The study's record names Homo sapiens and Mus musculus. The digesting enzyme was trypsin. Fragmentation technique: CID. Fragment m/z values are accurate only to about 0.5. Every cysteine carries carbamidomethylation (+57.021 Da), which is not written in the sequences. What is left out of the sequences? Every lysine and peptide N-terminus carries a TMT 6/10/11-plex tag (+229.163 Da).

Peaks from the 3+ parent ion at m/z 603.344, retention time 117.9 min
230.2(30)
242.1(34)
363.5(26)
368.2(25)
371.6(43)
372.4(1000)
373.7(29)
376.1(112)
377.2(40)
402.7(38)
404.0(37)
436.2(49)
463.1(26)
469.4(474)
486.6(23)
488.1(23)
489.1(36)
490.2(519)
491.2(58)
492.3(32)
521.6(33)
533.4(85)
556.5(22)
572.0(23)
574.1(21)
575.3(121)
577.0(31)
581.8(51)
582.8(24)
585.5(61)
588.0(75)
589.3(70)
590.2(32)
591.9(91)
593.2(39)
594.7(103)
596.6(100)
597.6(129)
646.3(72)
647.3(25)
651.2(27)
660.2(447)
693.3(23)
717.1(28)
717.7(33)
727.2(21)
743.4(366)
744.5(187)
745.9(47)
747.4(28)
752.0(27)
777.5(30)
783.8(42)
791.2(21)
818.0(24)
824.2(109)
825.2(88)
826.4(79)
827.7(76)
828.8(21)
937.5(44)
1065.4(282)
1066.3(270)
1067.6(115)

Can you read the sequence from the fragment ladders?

The neutral mass is 1807.010 Da for the 3+ precursor at m/z 603.344.

Here is the y series, read from the C-terminus and starting from water plus a proton (19.018):
y1 376.1: +357.1 = K(+229.16)
y2 490.2: +114.1 = N
y3 589.3: +99.1 = V
y4 646.3: +57.0 = G
y5 743.4: +97.1 = P
From the last y ion up to MH+: 1064.6 = a gap, not read here

Here is the b series, read from the N-terminus and starting from a proton (1.007):
b? 693.3: +692.3 = a gap, not read here
b? 824.2: +130.9 = M
b? 937.5: +113.3 = L/I
b? 1065.4: +127.9 = Q

Reading, N- to C-terminus: [692.3 Da]MLQPGVNK (unresolved stretches are given as masses). Each L may be isoleucine.

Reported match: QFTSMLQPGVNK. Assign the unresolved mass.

[TMT6plex]-QFTS weighs 692.370, for the gap of 692.3.
Its calculated mass is 1807.007 Da, and the precursor gives 1807.010.

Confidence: high, 99%
Peak labels: 372.4 (y5 2+) | 376.1 (y1) | 377.2 (y1 isotope) | 436.2 (y6 2+) | 469.4 (b6 2+) | 488.1 (b2-NH3) | 490.2 (y2) | 491.2 (y2 isotope) | 533.4 (b7 2+) | 581.8 (b8 2+) | 589.3 (y3) | 590.2 (y3 isotope) | 646.3 (y4) | 647.3 (y4 isotope) | 660.2 (b10 2+) | 693.3 (b4) | 743.4 (y5) | 744.5 (y5 isotope) | 824.2 (b5) | 937.5 (b6) | 1065.4 (b7)